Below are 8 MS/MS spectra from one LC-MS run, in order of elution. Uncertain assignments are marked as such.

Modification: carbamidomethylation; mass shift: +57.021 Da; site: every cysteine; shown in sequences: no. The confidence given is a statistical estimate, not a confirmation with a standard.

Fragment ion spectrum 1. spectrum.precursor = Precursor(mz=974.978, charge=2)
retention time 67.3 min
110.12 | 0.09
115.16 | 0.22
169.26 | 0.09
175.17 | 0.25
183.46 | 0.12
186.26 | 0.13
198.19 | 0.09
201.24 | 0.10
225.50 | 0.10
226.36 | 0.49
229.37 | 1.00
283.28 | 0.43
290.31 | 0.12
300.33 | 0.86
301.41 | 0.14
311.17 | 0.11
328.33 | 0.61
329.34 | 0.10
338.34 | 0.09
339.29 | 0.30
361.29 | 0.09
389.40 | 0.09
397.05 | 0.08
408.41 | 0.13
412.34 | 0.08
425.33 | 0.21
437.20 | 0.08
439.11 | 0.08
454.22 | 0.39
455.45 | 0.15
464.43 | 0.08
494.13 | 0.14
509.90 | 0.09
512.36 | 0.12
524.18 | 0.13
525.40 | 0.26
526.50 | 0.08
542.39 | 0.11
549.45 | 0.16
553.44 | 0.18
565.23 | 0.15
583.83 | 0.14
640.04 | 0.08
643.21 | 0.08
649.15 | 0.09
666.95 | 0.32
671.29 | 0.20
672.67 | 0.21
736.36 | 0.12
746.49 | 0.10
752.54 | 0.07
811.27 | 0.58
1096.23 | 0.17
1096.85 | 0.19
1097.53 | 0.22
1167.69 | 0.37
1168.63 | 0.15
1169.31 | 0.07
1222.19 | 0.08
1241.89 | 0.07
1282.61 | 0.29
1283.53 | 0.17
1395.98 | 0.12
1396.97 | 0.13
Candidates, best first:
* GGNVPQLDAPISQ[Deamidated]FYADR (0.80)
* GGNVPQLDAPISQFYADR at M+1 (0.15)
Either deamidation, or the instrument picked a heavier isotope.
Observed mass: 1947.941 Da
Ions assigned (first sequence):
110.12 | 0.09 ?
115.16 | 0.22 b2
169.26 | 0.09 ?
175.17 | 0.25 y1
183.46 | 0.12 ?
186.26 | 0.13 ?
198.19 | 0.09 ?
201.24 | 0.10 a3
225.50 | 0.10 ?
226.36 | 0.49 ?
229.37 | 1.00 b3
283.28 | 0.43 ?
290.31 | 0.12 y2
300.33 | 0.86 a4
301.41 | 0.14 ?
311.17 | 0.11 b4-NH3
328.33 | 0.61 b4
329.34 | 0.10 ?
338.34 | 0.09 ?
339.29 | 0.30 ?
361.29 | 0.09 y3
389.40 | 0.09 ?
397.05 | 0.08 ?
408.41 | 0.13 b5-NH3
412.34 | 0.08 ?
425.33 | 0.21 b5
437.20 | 0.08 ?
439.11 | 0.08 ?
454.22 | 0.39 ?
455.45 | 0.15 ?
464.43 | 0.08 ?
494.13 | 0.14 ?
509.90 | 0.09 ?
512.36 | 0.12 ?
524.18 | 0.13 y4
525.40 | 0.26 a6
526.50 | 0.08 ?
542.39 | 0.11 ?
549.45 | 0.16 y9^2
553.44 | 0.18 b6
565.23 | 0.15 ?
583.83 | 0.14 ?
640.04 | 0.08 ?
643.21 | 0.08 ?
649.15 | 0.09 ?
666.95 | 0.32 ?
671.29 | 0.20 y5
672.67 | 0.21 ?
736.36 | 0.12 ?
746.49 | 0.10 ?
752.54 | 0.07 ?
811.27 | 0.58 y14^2
1096.23 | 0.17 ?
1096.85 | 0.19 ?
1097.53 | 0.22 y9
1167.69 | 0.37 ?
1168.63 | 0.15 ?
1169.31 | 0.07 ?
1222.19 | 0.08 ?
1241.89 | 0.07 ?
1282.61 | 0.29 ?
1283.53 | 0.17 ?
1395.98 | 0.12 ?
1396.97 | 0.13 y12

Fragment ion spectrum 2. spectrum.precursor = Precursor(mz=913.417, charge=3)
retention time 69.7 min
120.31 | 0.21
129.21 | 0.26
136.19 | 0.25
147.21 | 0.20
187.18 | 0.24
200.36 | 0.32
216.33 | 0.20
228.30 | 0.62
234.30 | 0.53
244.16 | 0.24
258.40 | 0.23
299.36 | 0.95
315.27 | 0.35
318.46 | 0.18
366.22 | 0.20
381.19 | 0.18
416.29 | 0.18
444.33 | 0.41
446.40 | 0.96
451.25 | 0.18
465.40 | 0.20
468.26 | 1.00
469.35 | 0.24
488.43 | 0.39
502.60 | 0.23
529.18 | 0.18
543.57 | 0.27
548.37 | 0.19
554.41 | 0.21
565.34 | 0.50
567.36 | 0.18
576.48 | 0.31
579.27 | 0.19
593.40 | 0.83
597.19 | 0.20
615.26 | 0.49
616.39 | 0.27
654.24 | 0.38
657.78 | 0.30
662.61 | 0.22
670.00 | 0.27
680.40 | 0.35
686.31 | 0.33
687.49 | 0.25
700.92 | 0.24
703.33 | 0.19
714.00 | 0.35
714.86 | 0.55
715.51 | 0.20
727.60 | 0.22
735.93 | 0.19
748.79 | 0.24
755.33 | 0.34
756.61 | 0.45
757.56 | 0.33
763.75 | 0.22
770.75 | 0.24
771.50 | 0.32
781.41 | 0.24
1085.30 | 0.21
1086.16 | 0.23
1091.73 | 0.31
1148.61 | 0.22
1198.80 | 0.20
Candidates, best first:
* ADQELMTYSHDNIICGITSVSFSK + a sodium ion in place of a proton (+21.982 Da) (site open) (0.90)
Observed mass: 2737.229 Da
Ions assigned:
120.31 | 0.21 Imm-F
129.21 | 0.26 y1-H2O
136.19 | 0.25 Imm-Y
147.21 | 0.20 y1
187.18 | 0.24 b2
200.36 | 0.32 ?
216.33 | 0.20 ?
228.30 | 0.62 ?
234.30 | 0.53 y2
244.16 | 0.24 ?
258.40 | 0.23 ?
299.36 | 0.95 ?
315.27 | 0.35 b3
318.46 | 0.18 ?
366.22 | 0.20 ?
381.19 | 0.18 y3
416.29 | 0.18 a4
444.33 | 0.41 b4
446.40 | 0.96 ?
451.25 | 0.18 y4-NH3
465.40 | 0.20 ?
468.26 | 1.00 y4
469.35 | 0.24 y4 iso1
488.43 | 0.39 ?
502.60 | 0.23 ?
529.18 | 0.18 ?
543.57 | 0.27 y10^2
548.37 | 0.19 ?
554.41 | 0.21 ?
565.34 | 0.50 ?
567.36 | 0.18 y5
576.48 | 0.31 ?
579.27 | 0.19 ?
593.40 | 0.83 ?
597.19 | 0.20 ?
615.26 | 0.49 ?
616.39 | 0.27 ?
654.24 | 0.38 y6
657.78 | 0.30 ?
662.61 | 0.22 ?
670.00 | 0.27 ?
680.40 | 0.35 ?
686.31 | 0.33 ?
687.49 | 0.25 ?
700.92 | 0.24 ?
703.33 | 0.19 ?
714.00 | 0.35 ?
714.86 | 0.55 ?
715.51 | 0.20 ?
727.60 | 0.22 ?
735.93 | 0.19 ?
748.79 | 0.24 ?
755.33 | 0.34 y7
756.61 | 0.45 ?
757.56 | 0.33 ?
763.75 | 0.22 ?
770.75 | 0.24 b13^2
771.50 | 0.32 ?
781.41 | 0.24 ?
1085.30 | 0.21 ?
1086.16 | 0.23 ?
1091.73 | 0.31 y19^2
1148.61 | 0.22 ?
1198.80 | 0.20 y11

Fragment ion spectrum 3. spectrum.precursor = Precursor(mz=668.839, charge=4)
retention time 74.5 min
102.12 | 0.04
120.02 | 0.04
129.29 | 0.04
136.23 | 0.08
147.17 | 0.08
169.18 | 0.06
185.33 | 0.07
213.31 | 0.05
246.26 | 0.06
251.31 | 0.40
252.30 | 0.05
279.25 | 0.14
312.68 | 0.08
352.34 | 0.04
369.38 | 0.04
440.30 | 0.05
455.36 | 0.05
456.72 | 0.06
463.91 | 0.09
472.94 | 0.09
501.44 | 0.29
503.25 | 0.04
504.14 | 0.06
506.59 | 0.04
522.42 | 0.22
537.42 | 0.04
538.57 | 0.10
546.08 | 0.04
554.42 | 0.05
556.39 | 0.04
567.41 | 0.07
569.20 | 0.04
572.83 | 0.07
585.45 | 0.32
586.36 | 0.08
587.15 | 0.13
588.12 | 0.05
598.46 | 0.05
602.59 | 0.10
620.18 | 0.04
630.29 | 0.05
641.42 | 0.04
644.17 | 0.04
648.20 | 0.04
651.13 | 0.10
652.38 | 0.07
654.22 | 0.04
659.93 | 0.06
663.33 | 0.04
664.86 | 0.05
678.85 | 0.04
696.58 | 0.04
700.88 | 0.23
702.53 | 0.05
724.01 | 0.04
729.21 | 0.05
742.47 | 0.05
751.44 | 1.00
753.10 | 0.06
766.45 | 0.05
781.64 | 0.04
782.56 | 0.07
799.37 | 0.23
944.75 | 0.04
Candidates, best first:
* DYVDHVSQVEPVDGVVLVDPELVK + a sodium ion in place of a proton (+21.982 Da) (site open) (0.90)
Protein's organism: Mus musculus; Observed mass: 2671.327 Da
Ions assigned:
102.12 | 0.04 ?
120.02 | 0.04 ?
129.29 | 0.04 ?
136.23 | 0.08 Imm-Y
147.17 | 0.08 y1
169.18 | 0.06 ?
185.33 | 0.07 ?
213.31 | 0.05 ?
246.26 | 0.06 y2
251.31 | 0.40 a2
252.30 | 0.05 ?
279.25 | 0.14 b2
312.68 | 0.08 ?
352.34 | 0.04 ?
369.38 | 0.04 ?
440.30 | 0.05 ?
455.36 | 0.05 ?
456.72 | 0.06 ?
463.91 | 0.09 b8-H2O^2
472.94 | 0.09 b8^2
501.44 | 0.29 ?
503.25 | 0.04 ?
504.14 | 0.06 ?
506.59 | 0.04 ?
522.42 | 0.22 b9^2
537.42 | 0.04 ?
538.57 | 0.10 ?
546.08 | 0.04 ?
554.42 | 0.05 ?
556.39 | 0.04 ?
567.41 | 0.07 y5-H2O
569.20 | 0.04 ?
572.83 | 0.07 ?
585.45 | 0.32 y5
586.36 | 0.08 y5 iso1
587.15 | 0.13 b10^2
588.12 | 0.05 ?
598.46 | 0.05 ?
602.59 | 0.10 ?
620.18 | 0.04 ?
630.29 | 0.05 b5
641.42 | 0.04 ?
644.17 | 0.04 ?
648.20 | 0.04 ?
651.13 | 0.10 ?
652.38 | 0.07 ?
654.22 | 0.04 ?
659.93 | 0.06 ?
663.33 | 0.04 ?
664.86 | 0.05 ?
678.85 | 0.04 ?
696.58 | 0.04 ?
700.88 | 0.23 ?
702.53 | 0.05 y13^2
724.01 | 0.04 ?
729.21 | 0.05 ?
742.47 | 0.05 ?
751.44 | 1.00 ?
753.10 | 0.06 ?
766.45 | 0.05 ?
781.64 | 0.04 ?
782.56 | 0.07 ?
799.37 | 0.23 ?
944.75 | 0.04 ?

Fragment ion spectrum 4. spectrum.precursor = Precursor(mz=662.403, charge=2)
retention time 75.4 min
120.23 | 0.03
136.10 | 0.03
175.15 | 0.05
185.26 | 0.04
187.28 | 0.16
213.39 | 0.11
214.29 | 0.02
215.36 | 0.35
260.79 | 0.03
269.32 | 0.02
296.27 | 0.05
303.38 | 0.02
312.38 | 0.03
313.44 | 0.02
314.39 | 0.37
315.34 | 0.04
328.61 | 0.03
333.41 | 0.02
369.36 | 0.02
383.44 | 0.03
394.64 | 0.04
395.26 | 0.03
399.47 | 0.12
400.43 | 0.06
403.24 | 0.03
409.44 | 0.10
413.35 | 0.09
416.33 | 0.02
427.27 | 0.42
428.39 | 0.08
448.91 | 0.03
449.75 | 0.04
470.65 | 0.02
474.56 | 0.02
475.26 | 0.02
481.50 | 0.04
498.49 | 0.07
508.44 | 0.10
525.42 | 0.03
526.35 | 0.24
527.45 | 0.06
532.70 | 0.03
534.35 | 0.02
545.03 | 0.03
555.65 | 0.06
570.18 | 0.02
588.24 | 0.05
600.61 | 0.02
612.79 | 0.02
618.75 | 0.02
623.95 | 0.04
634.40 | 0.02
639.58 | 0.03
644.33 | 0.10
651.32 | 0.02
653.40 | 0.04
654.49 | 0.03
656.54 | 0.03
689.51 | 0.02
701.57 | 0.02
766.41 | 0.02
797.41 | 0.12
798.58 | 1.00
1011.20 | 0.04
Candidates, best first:
* TLVLVPLLANN[Deamidated]R (0.65)
* TLVLVPLLAN[Deamidated]NR (0.15)
* none of these (0.20)
The doubt is over which residue is modified.
Protein's organism: Mus musculus; Observed mass: 1322.791 Da
Ions assigned (first sequence):
120.23 | 0.03 ?
136.10 | 0.03 ?
175.15 | 0.05 y1
185.26 | 0.04 ?
187.28 | 0.16 a2
213.39 | 0.11 ?
214.29 | 0.02 ?
215.36 | 0.35 b2
260.79 | 0.03 ?
269.32 | 0.02 ?
296.27 | 0.05 b3-H2O
303.38 | 0.02 ?
312.38 | 0.03 ?
313.44 | 0.02 ?
314.39 | 0.37 b3
315.34 | 0.04 ?
328.61 | 0.03 ?
333.41 | 0.02 ?
369.36 | 0.02 ?
383.44 | 0.03 ?
394.64 | 0.04 ?
395.26 | 0.03 ?
399.47 | 0.12 a4
400.43 | 0.06 ?
403.24 | 0.03 ?
409.44 | 0.10 b4-H2O
413.35 | 0.09 ?
416.33 | 0.02 ?
427.27 | 0.42 b4
428.39 | 0.08 b4 iso1
448.91 | 0.03 ?
449.75 | 0.04 ?
470.65 | 0.02 ?
474.56 | 0.02 ?
475.26 | 0.02 y4
481.50 | 0.04 ?
498.49 | 0.07 a5
508.44 | 0.10 b5-H2O
525.42 | 0.03 ?
526.35 | 0.24 b5
527.45 | 0.06 b5 iso1
532.70 | 0.03 ?
534.35 | 0.02 ?
545.03 | 0.03 ?
555.65 | 0.06 ?
570.18 | 0.02 ?
588.24 | 0.05 y5
600.61 | 0.02 ?
612.79 | 0.02 ?
618.75 | 0.02 ?
623.95 | 0.04 ?
634.40 | 0.02 ?
639.58 | 0.03 ?
644.33 | 0.10 ?
651.32 | 0.02 ?
653.40 | 0.04 ?
654.49 | 0.03 ?
656.54 | 0.03 ?
689.51 | 0.02 ?
701.57 | 0.02 y6
766.41 | 0.02 ?
797.41 | 0.12 ?
798.58 | 1.00 y7
1011.20 | 0.04 ?

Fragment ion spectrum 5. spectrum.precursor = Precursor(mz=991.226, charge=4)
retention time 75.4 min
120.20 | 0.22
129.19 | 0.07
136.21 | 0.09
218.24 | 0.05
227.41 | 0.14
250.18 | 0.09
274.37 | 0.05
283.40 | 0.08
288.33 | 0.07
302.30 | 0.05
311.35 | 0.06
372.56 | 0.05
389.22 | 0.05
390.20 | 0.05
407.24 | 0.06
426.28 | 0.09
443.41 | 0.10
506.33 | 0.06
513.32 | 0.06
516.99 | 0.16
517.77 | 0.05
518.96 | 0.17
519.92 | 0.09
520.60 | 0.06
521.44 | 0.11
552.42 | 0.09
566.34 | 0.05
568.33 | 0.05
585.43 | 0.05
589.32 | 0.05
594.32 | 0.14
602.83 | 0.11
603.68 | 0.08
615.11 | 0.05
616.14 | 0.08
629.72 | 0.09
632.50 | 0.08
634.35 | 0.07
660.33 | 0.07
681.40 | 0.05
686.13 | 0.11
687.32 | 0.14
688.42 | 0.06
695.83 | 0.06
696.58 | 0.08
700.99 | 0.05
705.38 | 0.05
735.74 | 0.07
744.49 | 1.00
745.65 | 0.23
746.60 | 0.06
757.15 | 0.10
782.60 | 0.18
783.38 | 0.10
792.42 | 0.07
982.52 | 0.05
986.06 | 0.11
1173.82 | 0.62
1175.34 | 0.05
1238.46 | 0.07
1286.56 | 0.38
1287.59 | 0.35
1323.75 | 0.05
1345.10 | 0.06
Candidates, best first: unknown
Observed mass: 3960.875 Da

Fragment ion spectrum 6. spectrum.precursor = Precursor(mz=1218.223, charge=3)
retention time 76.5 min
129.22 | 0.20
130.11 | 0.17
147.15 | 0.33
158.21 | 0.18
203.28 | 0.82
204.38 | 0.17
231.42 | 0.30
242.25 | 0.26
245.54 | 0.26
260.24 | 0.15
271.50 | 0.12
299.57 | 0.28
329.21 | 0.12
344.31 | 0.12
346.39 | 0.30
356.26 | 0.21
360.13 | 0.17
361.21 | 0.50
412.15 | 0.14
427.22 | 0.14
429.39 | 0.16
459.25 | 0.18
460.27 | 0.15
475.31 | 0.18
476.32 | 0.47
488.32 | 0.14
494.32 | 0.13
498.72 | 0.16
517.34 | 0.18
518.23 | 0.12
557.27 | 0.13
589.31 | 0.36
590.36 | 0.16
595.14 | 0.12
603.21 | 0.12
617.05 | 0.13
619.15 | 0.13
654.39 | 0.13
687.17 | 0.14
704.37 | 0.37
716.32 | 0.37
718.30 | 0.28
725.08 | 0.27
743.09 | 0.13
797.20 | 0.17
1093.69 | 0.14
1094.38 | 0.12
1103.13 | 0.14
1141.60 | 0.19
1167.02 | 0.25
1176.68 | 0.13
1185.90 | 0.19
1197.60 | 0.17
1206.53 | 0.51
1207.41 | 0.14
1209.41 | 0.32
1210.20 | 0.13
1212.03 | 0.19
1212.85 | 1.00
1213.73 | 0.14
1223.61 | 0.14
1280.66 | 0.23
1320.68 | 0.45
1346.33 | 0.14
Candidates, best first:
* MVDEDQDEEEEKDSILGQLQNLQNM[Oxidation]DLDTIK at M+1 (0.65)
* MVDEDQDEEEEKDSILGQ[Deamidated]LQNLQNM[Oxidation]DLDTIK (0.15)
* MVDEDQDEEEEKDSILGQLQ[Deamidated]NLQNM[Oxidation]DLDTIK (0.05)
* none of these (0.15)
Protein's organism: Mus musculus; Observed mass: 3651.647 Da (M+1 peak)
Ions assigned (first sequence):
129.22 | 0.20 y1-H2O
130.11 | 0.17 ?
147.15 | 0.33 y1
158.21 | 0.18 ?
203.28 | 0.82 a2
204.38 | 0.17 ?
231.42 | 0.30 ?
242.25 | 0.26 y2-H2O
245.54 | 0.26 ?
260.24 | 0.15 y2
271.50 | 0.12 ?
299.57 | 0.28 ?
329.21 | 0.12 ?
344.31 | 0.12 ?
346.39 | 0.30 ?
356.26 | 0.21 ?
360.13 | 0.17 ?
361.21 | 0.50 y3
412.15 | 0.14 ?
427.22 | 0.14 ?
429.39 | 0.16 ?
459.25 | 0.18 y4-NH3
460.27 | 0.15 ?
475.31 | 0.18 b4
476.32 | 0.47 y4
488.32 | 0.14 ?
494.32 | 0.13 ?
498.72 | 0.16 ?
517.34 | 0.18 ?
518.23 | 0.12 ?
557.27 | 0.13 ?
589.31 | 0.36 y5
590.36 | 0.16 ?
595.14 | 0.12 ?
603.21 | 0.12 ?
617.05 | 0.13 ?
619.15 | 0.13 ?
654.39 | 0.13 ?
687.17 | 0.14 ?
704.37 | 0.37 y6
716.32 | 0.37 ?
718.30 | 0.28 b6
725.08 | 0.27 y12^2
743.09 | 0.13 ?
797.20 | 0.17 ?
1093.69 | 0.14 y9 or b19-H2O^2
1094.38 | 0.12 ?
1103.13 | 0.14 ?
1141.60 | 0.19 ?
1167.02 | 0.25 ?
1176.68 | 0.13 ?
1185.90 | 0.19 ?
1197.60 | 0.17 ?
1206.53 | 0.51 y10
1207.41 | 0.14 y10 iso1
1209.41 | 0.32 ?
1210.20 | 0.13 ?
1212.03 | 0.19 precursor-H2O^3
1212.85 | 1.00 ?
1213.73 | 0.14 ?
1223.61 | 0.14 b21^2
1280.66 | 0.23 ?
1320.68 | 0.45 y11
1346.33 | 0.14 ?

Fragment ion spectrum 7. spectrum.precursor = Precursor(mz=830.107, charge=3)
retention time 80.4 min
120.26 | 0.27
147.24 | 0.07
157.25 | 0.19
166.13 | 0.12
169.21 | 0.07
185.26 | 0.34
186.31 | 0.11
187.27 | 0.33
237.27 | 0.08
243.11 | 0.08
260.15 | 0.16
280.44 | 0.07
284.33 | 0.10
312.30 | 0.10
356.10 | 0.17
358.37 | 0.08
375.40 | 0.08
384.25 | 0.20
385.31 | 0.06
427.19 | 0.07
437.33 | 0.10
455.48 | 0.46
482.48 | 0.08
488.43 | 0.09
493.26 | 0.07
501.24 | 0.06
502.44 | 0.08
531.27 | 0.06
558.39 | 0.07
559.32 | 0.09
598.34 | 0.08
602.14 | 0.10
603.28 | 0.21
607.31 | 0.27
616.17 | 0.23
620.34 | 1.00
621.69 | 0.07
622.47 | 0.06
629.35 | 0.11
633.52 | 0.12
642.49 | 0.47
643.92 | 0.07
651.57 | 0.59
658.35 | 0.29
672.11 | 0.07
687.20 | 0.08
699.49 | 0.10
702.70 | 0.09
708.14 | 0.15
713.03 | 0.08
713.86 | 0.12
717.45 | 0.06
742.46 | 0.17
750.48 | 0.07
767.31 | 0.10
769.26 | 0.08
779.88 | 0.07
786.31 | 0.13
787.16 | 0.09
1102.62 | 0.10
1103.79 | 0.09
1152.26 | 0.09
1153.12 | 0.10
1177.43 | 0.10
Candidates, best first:
* ALVSEEGEGKNPVDYIQGLLDLK at M+1 (0.85)
* none of these (0.15)
Chemical formula: C110H179N27O38; Observed mass: 2487.299 Da (M+1 peak)
Ions assigned:
120.26 | 0.27 ?
147.24 | 0.07 y1
157.25 | 0.19 ?
166.13 | 0.12 ?
169.21 | 0.07 ?
185.26 | 0.34 b2
186.31 | 0.11 ?
187.27 | 0.33 ?
237.27 | 0.08 ?
243.11 | 0.08 y2-NH3
260.15 | 0.16 y2
280.44 | 0.07 ?
284.33 | 0.10 b3
312.30 | 0.10 ?
356.10 | 0.17 ?
358.37 | 0.08 ?
375.40 | 0.08 y3
384.25 | 0.20 ?
385.31 | 0.06 ?
427.19 | 0.07 ?
437.33 | 0.10 ?
455.48 | 0.46 ?
482.48 | 0.08 ?
488.43 | 0.09 y4
493.26 | 0.07 ?
501.24 | 0.06 ?
502.44 | 0.08 ?
531.27 | 0.06 ?
558.39 | 0.07 ?
559.32 | 0.09 ?
598.34 | 0.08 ?
602.14 | 0.10 ?
603.28 | 0.21 ?
607.31 | 0.27 ?
616.17 | 0.23 ?
620.34 | 1.00 y17^3
621.69 | 0.07 ?
622.47 | 0.06 ?
629.35 | 0.11 b6
633.52 | 0.12 ?
642.49 | 0.47 ?
643.92 | 0.07 ?
651.57 | 0.59 ?
658.35 | 0.29 y6
672.11 | 0.07 ?
687.20 | 0.08 y12^2
699.49 | 0.10 ?
702.70 | 0.09 ?
708.14 | 0.15 ?
713.03 | 0.08 ?
713.86 | 0.12 ?
717.45 | 0.06 ?
742.46 | 0.17 ?
750.48 | 0.07 ?
767.31 | 0.10 ?
769.26 | 0.08 ?
779.88 | 0.07 ?
786.31 | 0.13 y7
787.16 | 0.09 ?
1102.62 | 0.10 y20^2
1103.79 | 0.09 ?
1152.26 | 0.09 y21^2
1153.12 | 0.10 ?
1177.43 | 0.10 y10

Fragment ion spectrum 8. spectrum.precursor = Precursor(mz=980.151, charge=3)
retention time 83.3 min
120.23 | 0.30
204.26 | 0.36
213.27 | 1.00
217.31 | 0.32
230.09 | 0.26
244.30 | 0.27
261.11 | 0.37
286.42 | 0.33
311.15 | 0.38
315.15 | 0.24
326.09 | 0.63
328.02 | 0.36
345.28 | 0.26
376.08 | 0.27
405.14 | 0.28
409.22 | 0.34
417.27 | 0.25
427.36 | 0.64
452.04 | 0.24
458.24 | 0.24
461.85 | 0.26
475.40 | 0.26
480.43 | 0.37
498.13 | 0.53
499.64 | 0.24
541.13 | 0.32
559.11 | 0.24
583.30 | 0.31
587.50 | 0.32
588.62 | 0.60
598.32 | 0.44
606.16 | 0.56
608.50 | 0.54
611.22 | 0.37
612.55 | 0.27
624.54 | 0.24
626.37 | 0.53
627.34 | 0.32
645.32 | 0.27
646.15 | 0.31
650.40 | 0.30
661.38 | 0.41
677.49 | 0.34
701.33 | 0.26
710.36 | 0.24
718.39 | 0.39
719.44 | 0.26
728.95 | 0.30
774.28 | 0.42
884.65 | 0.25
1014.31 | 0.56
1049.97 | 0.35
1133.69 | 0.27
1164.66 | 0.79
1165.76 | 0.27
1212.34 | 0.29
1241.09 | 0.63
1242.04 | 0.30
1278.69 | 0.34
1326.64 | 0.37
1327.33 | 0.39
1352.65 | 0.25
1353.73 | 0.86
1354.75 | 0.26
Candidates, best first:
* GDIPDLTQAPSSLMETLEQ[Deamidated]HLNTLEGK (0.55)
* GDIPDLTQ[Deamidated]APSSLMETLEQHLNTLEGK (0.15)
* none of these (0.30)
The doubt is over which residue is modified.
Observed mass: 2937.431 Da
Ions assigned (first sequence):
120.23 | 0.30 ?
204.26 | 0.36 y2
213.27 | 1.00 ?
217.31 | 0.32 ?
230.09 | 0.26 ?
244.30 | 0.27 ?
261.11 | 0.37 ?
286.42 | 0.33 ?
311.15 | 0.38 ?
315.15 | 0.24 y3-H2O
326.09 | 0.63 ?
328.02 | 0.36 ?
345.28 | 0.26 ?
376.08 | 0.27 ?
405.14 | 0.28 ?
409.22 | 0.34 ?
417.27 | 0.25 ?
427.36 | 0.64 ?
452.04 | 0.24 ?
458.24 | 0.24 ?
461.85 | 0.26 ?
475.40 | 0.26 ?
480.43 | 0.37 ?
498.13 | 0.53 b5
499.64 | 0.24 ?
541.13 | 0.32 ?
559.11 | 0.24 ?
583.30 | 0.31 ?
587.50 | 0.32 ?
588.62 | 0.60 ?
598.32 | 0.44 ?
606.16 | 0.56 ?
608.50 | 0.54 ?
611.22 | 0.37 b6
612.55 | 0.27 ?
624.54 | 0.24 ?
626.37 | 0.53 ?
627.34 | 0.32 ?
645.32 | 0.27 ?
646.15 | 0.31 ?
650.40 | 0.30 ?
661.38 | 0.41 y6
677.49 | 0.34 ?
701.33 | 0.26 ?
710.36 | 0.24 ?
718.39 | 0.39 ?
719.44 | 0.26 ?
728.95 | 0.30 ?
774.28 | 0.42 y7
884.65 | 0.25 ?
1014.31 | 0.56 b19^2 or y18^2
1049.97 | 0.35 y19^2
1133.69 | 0.27 ?
1164.66 | 0.79 y21^2
1165.76 | 0.27 ?
1212.34 | 0.29 ?
1241.09 | 0.63 ?
1242.04 | 0.30 ?
1278.69 | 0.34 y23^2
1326.64 | 0.37 ?
1327.33 | 0.39 y24^2
1352.65 | 0.25 ?
1353.73 | 0.86 ?
1354.75 | 0.26 ?

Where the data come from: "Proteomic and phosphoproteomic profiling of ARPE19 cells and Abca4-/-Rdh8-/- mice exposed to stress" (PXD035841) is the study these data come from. Species in the dataset: Homo sapiens and Mus musculus. Experimental condition: genotype: Abca4-/-Rdh8-/- double knockout; material: retina. The peptides result from digestion with trypsin. Acquired on Orbitrap Fusion Lumos with HCD. Fragment m/z values are accurate only to about 0.5.